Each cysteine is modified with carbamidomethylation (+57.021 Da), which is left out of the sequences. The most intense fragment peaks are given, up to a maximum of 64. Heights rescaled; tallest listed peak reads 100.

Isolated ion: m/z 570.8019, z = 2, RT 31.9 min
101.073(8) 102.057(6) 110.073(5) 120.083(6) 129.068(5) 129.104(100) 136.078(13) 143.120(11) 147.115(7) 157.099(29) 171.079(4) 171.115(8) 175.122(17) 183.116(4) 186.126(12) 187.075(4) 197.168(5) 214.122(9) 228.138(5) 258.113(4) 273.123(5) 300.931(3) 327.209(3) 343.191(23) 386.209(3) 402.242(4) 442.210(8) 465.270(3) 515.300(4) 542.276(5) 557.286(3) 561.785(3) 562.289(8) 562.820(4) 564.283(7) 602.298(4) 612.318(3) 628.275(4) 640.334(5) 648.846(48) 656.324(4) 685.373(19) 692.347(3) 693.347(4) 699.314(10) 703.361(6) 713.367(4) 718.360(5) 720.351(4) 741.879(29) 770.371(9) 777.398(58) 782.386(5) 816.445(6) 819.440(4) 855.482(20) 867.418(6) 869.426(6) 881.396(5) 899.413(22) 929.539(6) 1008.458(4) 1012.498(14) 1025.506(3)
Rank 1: KLENNFYGR, secure, 99%
PTMs: none | Formula: C51H77N15O15 | Precursor mass error: +14.8 ppm | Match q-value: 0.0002 | Order taken from the database: F6-G8
Fragment assignments:
* 102.06 = immonium E
* 120.08 = immonium F
* 136.08 = immonium Y
* 175.12 = y1
* 542.28 = y4
* 562.29 = precursor-NH3++
* 656.32 = y5
* 770.37 = y6
* 881.40 = y7-H2O
* 899.41 = y7
* 1012.50 = y8

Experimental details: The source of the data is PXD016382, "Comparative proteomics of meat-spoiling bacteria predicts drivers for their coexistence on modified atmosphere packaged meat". The sample: material: bacterial cells; medium: meat simulation medium; time: exponential growth phase. Peptides were produced with trypsin as the protease. The measurements used Q Exactive HF-X as the mass spectrometer and HCD for fragmentation.